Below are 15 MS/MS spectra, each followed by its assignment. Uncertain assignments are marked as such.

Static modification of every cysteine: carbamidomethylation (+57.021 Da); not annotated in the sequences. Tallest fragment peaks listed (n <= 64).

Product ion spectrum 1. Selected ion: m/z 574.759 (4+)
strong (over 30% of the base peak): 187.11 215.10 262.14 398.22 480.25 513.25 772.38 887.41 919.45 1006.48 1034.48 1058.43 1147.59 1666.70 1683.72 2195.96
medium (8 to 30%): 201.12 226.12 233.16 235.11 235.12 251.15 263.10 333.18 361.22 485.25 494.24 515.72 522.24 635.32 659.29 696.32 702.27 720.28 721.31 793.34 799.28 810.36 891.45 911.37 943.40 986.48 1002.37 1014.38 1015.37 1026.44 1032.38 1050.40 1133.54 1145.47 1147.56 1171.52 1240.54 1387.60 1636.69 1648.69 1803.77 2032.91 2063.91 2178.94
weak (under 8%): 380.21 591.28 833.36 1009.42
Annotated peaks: 262.14 = y2, 333.18 = y3, 480.25 = y4, 696.32 = y6, 810.36 = y7, 1050.40 = y9, 215.10 = b2, 986.48 = b9, 1133.54 = b10, 591.28 = y5-18, 793.34 = y7-17, 1032.38 = y9-18, 1145.47 = y10-18, 1666.70 = y15-18, 1803.77 = y16-18, 2063.91 = y18-18, 2178.94 = y19-18, 187.11 = a2, 398.22 = internal-FIH, 513.25 = internal-DFIH, 522.24 = internal-PGYGF, 635.32 = internal-PGYGFL
Suggested sequence: VDFIHPGYGFLSENSEFADK, carrying an aluminium ion in place of three protons (+23.958 Da) at an undetermined site - strong

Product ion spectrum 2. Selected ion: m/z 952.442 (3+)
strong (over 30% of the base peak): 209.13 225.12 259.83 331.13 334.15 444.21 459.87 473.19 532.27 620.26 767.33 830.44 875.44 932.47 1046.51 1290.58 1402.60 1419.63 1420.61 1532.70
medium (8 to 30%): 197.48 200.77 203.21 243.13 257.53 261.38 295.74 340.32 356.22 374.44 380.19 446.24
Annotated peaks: 532.27 = y4, 875.44 = y7, 932.47 = y8, 1046.51 = y9, 1290.58 = y11, 1419.63 = y12, 1532.70 = y13, 243.13 = b2, 473.19 = b4, 620.26 = b5, 767.33 = b6, 1402.60 = y12-17, 225.12 = b2-18, 331.13 = internal-SNE, 444.21 = internal-ISNE
Suggested sequence: [Formyl]-LTDDFFISNELIEDENGELTEVER - weak

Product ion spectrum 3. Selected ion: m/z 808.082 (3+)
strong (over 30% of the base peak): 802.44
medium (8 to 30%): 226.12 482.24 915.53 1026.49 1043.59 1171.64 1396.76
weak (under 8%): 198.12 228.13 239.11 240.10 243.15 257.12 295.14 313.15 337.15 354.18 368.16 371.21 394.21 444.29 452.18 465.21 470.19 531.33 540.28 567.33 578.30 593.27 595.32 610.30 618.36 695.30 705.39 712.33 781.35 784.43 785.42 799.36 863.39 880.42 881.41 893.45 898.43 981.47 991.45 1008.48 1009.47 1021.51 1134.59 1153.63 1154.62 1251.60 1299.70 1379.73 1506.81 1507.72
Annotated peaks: 444.29 = y4, 531.33 = y5, 618.36 = y6, 705.39 = y7, 802.44 = y8, 915.53 = y9, 1043.59 = y10, 1171.64 = y11, 1299.70 = y12, 1396.76 = y13, 228.13 = b2, 712.33 = b7, 799.36 = b8, 898.43 = b9, 1026.49 = b10, 1251.60 = b12, 1507.72 = b14, 784.43 = y8-18, 785.42 = y8-17, 1153.63 = y11-18, 1154.62 = y11-17, 1379.73 = y13-17, 1506.81 = y14-18, 470.19 = b5-17, 695.30 = b7-17, 781.35 = b8-18, 880.42 = b9-18, 881.41 = b9-17, 1008.48 = b10-18, 1009.47 = b10-17, 198.12 = internal-PQ-28, 226.12 = internal-PQ, 257.12 = internal-QQ, 295.14 = internal-SPQ-18, 313.15 = internal-SPQ, 354.18 = internal-QPQ, 482.24 = internal-QPQQ, 540.28 = internal-PQSVQ, 595.32 = internal-PQQQI
Suggested sequence: LNN[Deamidated]GSPQSVQPQQQIPSSSGVLR - strong
Calculated monoisotopic mass: 2421.2248 Da; Cleavages seen: 14 of 22; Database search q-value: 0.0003; Protein match: Nucleolar protein NET1 (NET1, P47035); Order taken from the database: L1-N2, N3-Q7, G20-R23

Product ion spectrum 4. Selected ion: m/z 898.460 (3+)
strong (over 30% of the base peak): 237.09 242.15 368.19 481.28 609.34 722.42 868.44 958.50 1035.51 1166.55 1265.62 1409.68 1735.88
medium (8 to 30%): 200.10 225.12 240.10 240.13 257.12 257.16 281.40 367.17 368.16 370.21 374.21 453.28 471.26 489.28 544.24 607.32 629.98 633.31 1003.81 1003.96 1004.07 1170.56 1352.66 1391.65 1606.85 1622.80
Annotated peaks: 237.09 = y2, 958.50 = y9, 242.15 = b2, 607.32 = b5, 1035.51 = b9, 1166.55 = b10, 1265.62 = b11, 633.31 = b11^2, 1352.66 = b12, 1409.68 = b13, 1622.80 = b15, 1735.88 = b16, 868.44 = b16^2, 225.12 = b2-17, 200.10 = internal-AQ, 240.13 = internal-PAA, 368.19 = internal-PAAQ, 370.21 = internal-QLQ, 481.28 = internal-PAAQL, 609.34 = internal-PAAQLQ
Suggested sequence: LQVEHPTTEMVSGVNLPAAQLQIAM[Oxidation] - strong
Calculated monoisotopic mass: 2692.3564 Da; Cleavages seen: 10 of 24; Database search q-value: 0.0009; Protein match: Acetyl-CoA carboxylase (ACC1, Q00955); Order taken from the database: L1-Q2, V3-H5, P6-E9, V14-N15, P17-I23, A24-M25

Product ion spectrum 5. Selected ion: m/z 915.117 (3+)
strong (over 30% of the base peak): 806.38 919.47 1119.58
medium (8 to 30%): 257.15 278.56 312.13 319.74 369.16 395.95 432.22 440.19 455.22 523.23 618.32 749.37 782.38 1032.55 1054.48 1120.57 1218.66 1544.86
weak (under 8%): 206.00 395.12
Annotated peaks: 432.22 = y3, 618.32 = y5, 749.37 = y6, 806.38 = y7, 919.47 = y8, 1032.55 = y9, 1119.58 = y10, 1218.66 = y11, 312.13 = b2, 369.16 = b3, 440.19 = b4, 782.38 = b7, 523.23 = b5-18, 455.22 = internal-PGATQ
Suggested sequence: [Formyl]-WPGATQIQNEDGSLVSLIGMSVEQR - strong
Calculated monoisotopic mass: 2742.3283 Da; Cleavages seen: 12 of 24; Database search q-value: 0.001; Protein match: DNA-directed RNA polymerase I subunit RPA190 (RPA190, P10964); Order taken from the database: W1-P2, T5-I7, Q8-L14, S21-V22, E23-R25

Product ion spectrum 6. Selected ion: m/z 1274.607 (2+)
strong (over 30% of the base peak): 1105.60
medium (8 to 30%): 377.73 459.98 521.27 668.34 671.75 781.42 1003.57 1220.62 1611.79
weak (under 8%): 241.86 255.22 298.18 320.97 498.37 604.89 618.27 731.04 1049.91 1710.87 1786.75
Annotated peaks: 521.27 = y5, 668.34 = y6, 781.42 = y7, 1105.60 = y10, 1220.62 = y11, 298.18 = b3
Suggested sequence: SPLYDFDVNEFDPQVLFSTGTR via the M+1 peak - strong
Calculated monoisotopic mass: 2546.1965 Da; Cleavages seen: 6 of 21; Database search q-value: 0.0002; Protein match: Protein TBF1 (TBF1, Q02457); Order taken from the database: S1-L3, Y4-F11, P13-V15, S18-R22

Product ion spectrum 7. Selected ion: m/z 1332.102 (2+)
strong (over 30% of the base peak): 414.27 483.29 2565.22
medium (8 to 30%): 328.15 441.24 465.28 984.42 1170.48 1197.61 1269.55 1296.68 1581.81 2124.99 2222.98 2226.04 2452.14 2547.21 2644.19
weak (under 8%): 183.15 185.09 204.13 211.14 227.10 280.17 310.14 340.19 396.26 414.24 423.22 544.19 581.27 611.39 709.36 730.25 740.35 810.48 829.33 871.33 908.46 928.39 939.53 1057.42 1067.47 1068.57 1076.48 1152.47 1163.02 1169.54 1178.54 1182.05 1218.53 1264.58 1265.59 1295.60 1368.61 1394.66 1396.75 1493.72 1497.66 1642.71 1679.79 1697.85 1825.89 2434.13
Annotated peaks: 204.13 = y2, 414.27 = y4, 581.27 = y5, 709.36 = y6, 908.46 = y8, 1295.60 = y11, 1394.66 = y12, 1493.72 = y13, 1679.79 = y15, 2222.98 = y20, 211.14 = b2, 340.19 = b3, 441.24 = b4, 740.35 = b7, 984.42 = b9, 1170.48 = b11, 1269.55 = b12, 1368.61 = b13, 1497.66 = b14, 396.26 = y4-18, 483.29 = y5-98, 611.39 = y6-98, 810.48 = y8-98, 939.53 = y9-98, 1068.57 = y10-98, 1197.61 = y11-98, 1296.68 = y12-98, 1581.81 = y15-98, 1825.89 = y17-98, 2124.99 = y20-98, 2226.04 = y21-98, 1218.53 = y22-17^2, 2452.14 = y23-98, 423.22 = b4-18, 1152.47 = b11-18, 1076.48 = b20-98^2, 183.15 = a2, 185.09 = internal-PS, 227.10 = internal-PE, 310.14 = internal-PET-18, 328.15 = internal-PET, 544.19 = internal-PSDED
Suggested sequence: LPETPSDEDGEVVEEEAQKS[Phospho]PIGK - very strong
Calculated monoisotopic mass: 2662.1899 Da; Cleavages seen: 14 of 23; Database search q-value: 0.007; Protein match: Nucleoporin NUP159 (NUP159, P40477); Order taken from the database: L1-P2, P5-D7, E8-D9, G10-E11, A17-Q18, P21-I22, G23-K24

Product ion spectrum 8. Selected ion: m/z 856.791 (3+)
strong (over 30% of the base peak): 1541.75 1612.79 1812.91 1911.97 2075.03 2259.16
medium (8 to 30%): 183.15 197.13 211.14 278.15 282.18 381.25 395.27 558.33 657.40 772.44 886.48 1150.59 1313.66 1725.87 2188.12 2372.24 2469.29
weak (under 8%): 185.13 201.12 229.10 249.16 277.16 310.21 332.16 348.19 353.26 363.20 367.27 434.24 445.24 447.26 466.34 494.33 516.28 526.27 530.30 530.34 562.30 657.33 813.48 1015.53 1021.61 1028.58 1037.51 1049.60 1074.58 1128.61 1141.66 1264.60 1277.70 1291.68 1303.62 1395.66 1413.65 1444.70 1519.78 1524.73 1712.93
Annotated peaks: 278.15 = y2, 434.24 = y4, 562.30 = y5, 772.44 = y7, 886.48 = y8, 1037.51 = y9, 1150.59 = y10, 1313.66 = y11, 657.33 = y11^2, 1444.70 = y12, 1541.75 = y13, 1612.79 = y14, 1725.87 = y15, 1812.91 = y16, 1911.97 = y17, 2075.03 = y18, 2188.12 = y19, 2259.16 = y20, 2372.24 = y21, 2469.29 = y22, 197.13 = b2, 310.21 = b3, 381.25 = b4, 494.33 = b5, 657.40 = b6, 1524.73 = y13-17, 353.26 = a4, 466.34 = a5, 183.15 = internal-PI-28, 185.13 = internal-IA, 201.12 = internal-SL, 211.14 = internal-PI, 229.10 = internal-PM, 249.16 = internal-LY-28, 277.16 = internal-LY, 282.18 = internal-PIA, 348.19 = internal-ALY, 395.27 = internal-PIAL, 447.26 = internal-ALYV, 558.33 = internal-PIALY
Suggested sequence: VPIALYVSLAPMYLENPLQGVMK and a sodium ion in place of a proton (+21.982 Da), position not fixed by the fragments - strong
Protein match: DNA-directed RNA polymerase I subunit RPA43 (RPA43, P46669)

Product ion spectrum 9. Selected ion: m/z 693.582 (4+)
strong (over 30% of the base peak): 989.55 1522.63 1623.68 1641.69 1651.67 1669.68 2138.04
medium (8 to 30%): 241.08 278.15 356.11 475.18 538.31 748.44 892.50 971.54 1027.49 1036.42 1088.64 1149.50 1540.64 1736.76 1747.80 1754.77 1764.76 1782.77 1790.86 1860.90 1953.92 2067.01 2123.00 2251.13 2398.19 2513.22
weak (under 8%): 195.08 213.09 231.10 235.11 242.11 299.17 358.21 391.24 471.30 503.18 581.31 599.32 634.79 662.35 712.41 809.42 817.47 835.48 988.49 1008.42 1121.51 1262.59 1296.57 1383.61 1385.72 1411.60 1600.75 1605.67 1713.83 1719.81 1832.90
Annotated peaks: 278.15 = y2, 391.24 = y3, 538.31 = y4, 748.44 = y6, 835.48 = y7, 892.50 = y8, 989.55 = y9, 1790.86 = y16, 1953.92 = y17, 2067.01 = y18, 2138.04 = y19, 2251.13 = y20, 2398.19 = y21, 2513.22 = y22, 1669.68 = b14, 1782.77 = b15, 817.47 = y7-18, 971.54 = y9-18, 241.08 = b2-18, 356.11 = b3-18, 503.18 = b4-18, 1651.67 = b14-18, 1764.76 = b15-18, 231.10 = a2, 1641.69 = a14, 1754.77 = a15, 242.11 = internal-PGS, 358.21 = internal-PIF, 471.30 = internal-PIFI, 599.32 = internal-PGSPIF
Suggested sequence: EEDFIALYHQAANEIPGSPIFIMK with a calcium ion in place of two protons (+37.947 Da) (unlocalised) - strong
Protein match: Acetyl-CoA carboxylase (ACC1, Q00955)

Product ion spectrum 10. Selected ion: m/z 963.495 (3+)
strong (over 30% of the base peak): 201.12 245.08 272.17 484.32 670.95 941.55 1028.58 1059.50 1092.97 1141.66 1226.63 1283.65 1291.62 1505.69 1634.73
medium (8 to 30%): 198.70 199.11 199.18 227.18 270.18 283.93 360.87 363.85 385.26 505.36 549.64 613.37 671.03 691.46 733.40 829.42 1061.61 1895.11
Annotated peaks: 272.17 = y2, 385.26 = y3, 484.32 = y4, 613.37 = y5, 941.55 = y8, 1028.58 = y9, 1141.66 = y10, 829.42 = b8, 1291.62 = b12, 1505.69 = b14, 1634.73 = b15, 199.18 = internal-IL-28, 201.12 = internal-LS, 227.18 = internal-IL, 245.08 = internal-DE
Suggested sequence: EGILMAVDHLD[Dehydrated]DVDEILSQSLEVIPR - very weak; alternatively EGILMAVDHLDD[Dehydrated]VDEILSQSLEVIPR - very weak; alternatively EGILMAVD[Dehydrated]HLDDVDEILSQSLEVIPR - very weak
Same sequence; the site is what is uncertain.

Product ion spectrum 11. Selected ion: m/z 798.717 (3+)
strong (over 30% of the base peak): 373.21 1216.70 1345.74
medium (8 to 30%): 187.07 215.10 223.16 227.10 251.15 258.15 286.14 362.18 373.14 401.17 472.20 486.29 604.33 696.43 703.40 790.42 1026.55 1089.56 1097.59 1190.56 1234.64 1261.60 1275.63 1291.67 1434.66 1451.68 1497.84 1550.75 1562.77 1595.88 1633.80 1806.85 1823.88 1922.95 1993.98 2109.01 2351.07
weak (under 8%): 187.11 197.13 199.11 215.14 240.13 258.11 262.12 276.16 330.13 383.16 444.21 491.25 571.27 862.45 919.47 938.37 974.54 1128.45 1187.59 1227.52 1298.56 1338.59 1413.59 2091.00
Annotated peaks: 276.16 = y2, 373.21 = y3, 187.11 = y3^2, 486.29 = y4, 696.43 = y6, 1026.55 = y9, 1097.59 = y10, 1234.64 = y11, 1291.67 = y12, 1823.88 = y16, 1922.95 = y17, 1993.98 = y18, 2109.01 = y19, 187.07 = b2, 286.14 = b3, 401.17 = b4, 472.20 = b5, 571.27 = b6, 1806.85 = y16-17, 2091.00 = y19-18, 383.16 = b4-18, 258.15 = a3, 444.21 = a5, 199.11 = internal-PE-28, 215.10 = internal-DV, 227.10 = internal-PE, 330.13 = internal-DVD
Suggested sequence: ADVDAVW[Dioxidation]AGWGHASENPLLPEK - weak; alternatively ADVDAVWAGW[Dioxidation]GHASENPLLPEK - weak
Same sequence; the site is what is uncertain.
Protein match: Acetyl-CoA carboxylase (ACC1, Q00955)

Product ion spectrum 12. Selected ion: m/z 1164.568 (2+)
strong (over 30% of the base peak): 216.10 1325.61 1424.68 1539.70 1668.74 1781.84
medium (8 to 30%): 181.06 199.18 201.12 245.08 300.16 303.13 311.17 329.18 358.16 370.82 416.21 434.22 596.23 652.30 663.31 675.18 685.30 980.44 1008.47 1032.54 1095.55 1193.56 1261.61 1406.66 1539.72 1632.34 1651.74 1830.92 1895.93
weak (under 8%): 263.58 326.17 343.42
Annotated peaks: 434.22 = y4, 300.16 = b3, 1095.55 = b10, 1325.61 = b12, 663.31 = b12^2, 1424.68 = b13, 1539.70 = b14, 1668.74 = b15, 1781.84 = b16, 201.12 = y2-18, 329.18 = y3-18, 416.21 = y4-18, 1261.61 = b12-64, 1406.66 = b13-18, 1830.92 = b17-64, 216.10 = internal-SQ, 245.08 = internal-DE, 303.13 = internal-SQS, 358.16 = internal-DEI
Suggested sequence: EGILM[Oxidation]AVDHLDDVDEILSQSL - strong
Calculated monoisotopic mass: 2327.1203 Da; Cleavages seen: 8 of 20; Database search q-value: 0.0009; Protein match: Acetyl-CoA carboxylase (ACC1, Q00955); Order taken from the database: E1-I3, L4-L10, S18-L21

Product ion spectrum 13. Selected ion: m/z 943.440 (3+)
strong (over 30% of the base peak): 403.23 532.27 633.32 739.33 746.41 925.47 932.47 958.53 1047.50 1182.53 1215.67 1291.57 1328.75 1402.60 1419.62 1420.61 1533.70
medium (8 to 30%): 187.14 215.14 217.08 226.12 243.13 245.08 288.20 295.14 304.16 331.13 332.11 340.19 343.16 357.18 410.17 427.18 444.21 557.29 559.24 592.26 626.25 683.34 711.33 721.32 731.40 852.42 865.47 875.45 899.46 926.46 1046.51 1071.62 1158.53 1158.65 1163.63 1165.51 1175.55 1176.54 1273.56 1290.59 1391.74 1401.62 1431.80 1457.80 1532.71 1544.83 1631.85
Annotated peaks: 304.16 = y2, 403.23 = y3, 532.27 = y4, 633.32 = y5, 746.41 = y6, 875.45 = y7, 932.47 = y8, 1047.50 = y9, 1176.54 = y10, 1291.57 = y11, 1420.61 = y12, 1533.70 = y13, 215.14 = b2, 592.26 = b5, 739.33 = b6, 852.42 = b7, 1182.53 = b10, 1158.53 = y10-18, 1273.56 = y11-18, 1402.60 = y12-18, 427.18 = b4-18, 721.32 = b6-18, 1165.51 = b10-17, 187.14 = a2, 711.33 = a6, 217.08 = internal-TD, 243.13 = internal-EL, 245.08 = internal-ED, 295.14 = internal-FF, 331.13 = internal-SNE, 332.11 = internal-TDD, 357.18 = internal-NEL, 410.17 = internal-DFF, 444.21 = internal-ISNE
Suggested sequence: LTDDFFISNELIEDEN[Deamidated]GELTEVER - very strong
Calculated monoisotopic mass: 2827.2923 Da; Cleavages seen: 17 of 23; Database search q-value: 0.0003; Protein match: Acetyl-CoA carboxylase (ACC1, Q00955); Order taken from the database: L1-T2, D3-F5, S8-E10, E23-R24

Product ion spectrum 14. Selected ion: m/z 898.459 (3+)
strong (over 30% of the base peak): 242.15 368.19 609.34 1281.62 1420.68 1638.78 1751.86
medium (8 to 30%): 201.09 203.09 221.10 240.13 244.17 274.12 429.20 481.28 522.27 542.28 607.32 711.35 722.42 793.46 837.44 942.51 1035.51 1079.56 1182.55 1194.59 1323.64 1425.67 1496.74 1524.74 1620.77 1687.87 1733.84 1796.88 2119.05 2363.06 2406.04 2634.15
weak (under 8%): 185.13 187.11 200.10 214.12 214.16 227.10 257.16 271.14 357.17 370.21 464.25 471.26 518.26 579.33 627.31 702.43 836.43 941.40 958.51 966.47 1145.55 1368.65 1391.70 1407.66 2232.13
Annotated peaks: 221.10 = y2, 942.51 = y9, 242.15 = b2, 607.32 = b5, 1035.51 = b9, 518.26 = b9^2, 1182.55 = b10, 1281.62 = b11, 1368.65 = b12, 1425.67 = b13, 1524.74 = b14, 1638.78 = b15, 1751.86 = b16, 2119.05 = b20, 2232.13 = b21, 203.09 = y2-18, 1407.66 = b13-18, 1620.77 = b15-18, 1687.87 = b16-64, 1733.84 = b16-18, 214.16 = a2, 579.33 = a5, 1496.74 = a14, 240.13 = internal-PAA, 271.14 = internal-GVN, 357.17 = internal-QVE, 368.19 = internal-PAAQ, 370.21 = internal-QLQ, 429.20 = internal-PTTE, 481.28 = internal-PAAQL, 609.34 = internal-PAAQLQ
Suggested sequence: LQVEHPTTEM[Oxidation]VSGVNLPAAQLQIAM - very strong
Calculated monoisotopic mass: 2692.3564 Da; Cleavages seen: 13 of 24; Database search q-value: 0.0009; Protein match: Acetyl-CoA carboxylase (ACC1, Q00955); Order taken from the database: L1-Q2, V3-H5, P6-E9, P17-Q20, Q22-I23, A24-M25

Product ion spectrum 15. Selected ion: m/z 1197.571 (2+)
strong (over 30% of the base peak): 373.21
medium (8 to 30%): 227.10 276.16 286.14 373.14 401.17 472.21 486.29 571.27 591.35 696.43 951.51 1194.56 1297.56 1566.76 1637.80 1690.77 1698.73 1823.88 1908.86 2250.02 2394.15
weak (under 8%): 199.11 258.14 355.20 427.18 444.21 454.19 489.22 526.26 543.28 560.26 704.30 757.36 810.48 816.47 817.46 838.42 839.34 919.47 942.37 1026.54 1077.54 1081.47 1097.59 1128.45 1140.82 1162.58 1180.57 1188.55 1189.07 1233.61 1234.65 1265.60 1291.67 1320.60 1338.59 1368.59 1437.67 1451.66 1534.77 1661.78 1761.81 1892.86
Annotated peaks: 276.16 = y2, 373.21 = y3, 486.29 = y4, 696.43 = y6, 810.48 = y7, 1026.54 = y9, 1097.59 = y10, 1234.65 = y11, 1291.67 = y12, 1566.76 = y14, 1637.80 = y15, 1823.88 = y16, 286.14 = b3, 401.17 = b4, 472.21 = b5, 571.27 = b6, 757.36 = b7, 1297.56 = b12, 1368.59 = b13, 1698.73 = b16, 1908.86 = b18, 355.20 = y3-18, 454.19 = b5-18, 258.14 = a3, 444.21 = a5, 543.28 = a6, 1189.07 = parent-17^2, 2394.15 = parent, 199.11 = internal-PE-28, 227.10 = internal-PE
Suggested sequence: ADVDAVWAGW[Dioxidation]GHASENPLLPEK - strong
Calculated monoisotopic mass: 2393.1288 Da; Cleavages seen: 15 of 21; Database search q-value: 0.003; Protein match: Acetyl-CoA carboxylase (ACC1, Q00955); Order taken from the database: A1-V3, G9-W10, S14-E15, P17-L18, E21-K22

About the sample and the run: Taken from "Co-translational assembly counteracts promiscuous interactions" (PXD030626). Sample source (organism): Saccharomyces cerevisiae. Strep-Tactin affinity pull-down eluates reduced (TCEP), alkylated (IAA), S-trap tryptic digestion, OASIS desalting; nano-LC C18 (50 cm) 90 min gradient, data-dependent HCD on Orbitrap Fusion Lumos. Proteins were proteolysed with trypsin. Run on Orbitrap Fusion Lumos. Fragment peaks have been charge-reduced to 1+ wherever their charge could be determined.